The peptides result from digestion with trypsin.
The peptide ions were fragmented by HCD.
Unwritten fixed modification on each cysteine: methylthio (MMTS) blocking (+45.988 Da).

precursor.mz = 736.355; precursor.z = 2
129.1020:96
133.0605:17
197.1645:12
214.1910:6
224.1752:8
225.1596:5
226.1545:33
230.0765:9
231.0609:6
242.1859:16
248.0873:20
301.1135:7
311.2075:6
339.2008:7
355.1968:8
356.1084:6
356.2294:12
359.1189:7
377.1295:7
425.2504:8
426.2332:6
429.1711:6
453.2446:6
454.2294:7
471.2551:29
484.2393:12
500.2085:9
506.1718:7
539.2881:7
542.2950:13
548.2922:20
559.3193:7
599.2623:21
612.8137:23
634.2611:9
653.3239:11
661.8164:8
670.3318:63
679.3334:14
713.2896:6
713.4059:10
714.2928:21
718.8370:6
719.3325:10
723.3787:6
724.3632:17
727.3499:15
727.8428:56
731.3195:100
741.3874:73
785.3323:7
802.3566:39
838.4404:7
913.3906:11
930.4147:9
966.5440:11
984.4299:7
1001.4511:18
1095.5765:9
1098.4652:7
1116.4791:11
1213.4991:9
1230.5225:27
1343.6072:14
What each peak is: 133.0605 -> y1 +N, 248.0873 -> y2 +D, 377.1295 -> y3 +E, 506.1718 -> y4 +E, 634.2611 -> y5 +K, 731.3195 -> y6 +P, 802.3566 -> y7 +A, 930.4147 -> y8 +Q, 1001.4511 -> y9 +A, 1116.4791 -> y10 +D, 1230.5225 -> y11 +N, 1343.6072 -> y12 +L, 242.1859 -> b2 +KL, 356.2294 -> b3 +N, 471.2551 -> b4 +D, 542.2950 -> b5 +A, 741.3874 -> b7 +QA, 838.4404 -> b8 +P, 966.5440 -> b9 +K, 1095.5765 -> b10 +E, 548.2922 -> b10^2, 612.8137 -> b11^2 +E, 670.3318 -> b12^2 +D, 230.0765 -> y2-18, 231.0609 -> y2-17, 359.1189 -> y3-18, 714.2928 -> y6-17, 785.3323 -> y7-17, 913.3906 -> y8-17, 984.4299 -> y9-17, 1098.4652 -> y10-18, 1213.4991 -> y11-17, 224.1752 -> b2-18, 225.1596 -> b2-17, 339.2008 -> b3-17, 453.2446 -> b4-18, 454.2294 -> b4-17, 653.3239 -> b6-17, 723.3787 -> b7-18, 724.3632 -> b7-17, 539.2881 -> b10-18^2, 661.8164 -> b12-17^2, 214.1910 -> a2, 727.3499 -> prec-18^2, 727.8428 -> prec-17^2, 226.1545 -> internal PK, 301.1135 -> internal NDA, 355.1968 -> internal PKE, 425.2504 -> internal QAPK, 426.2332 -> internal APKE, 429.1711 -> internal NDAQ, 484.2393 -> internal PKEE, 599.2623 -> internal PKEED
First choice: KLNDAQAPKEEDN
Estimated probability: 0.99
Modifications: none
Monoisotopic mass: 1470.6951 Da
Bond coverage: 12 of 12
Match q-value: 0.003
Protein: Immunoglobulin G-binding protein A (spa, P38507)
Species: Staphylococcus aureus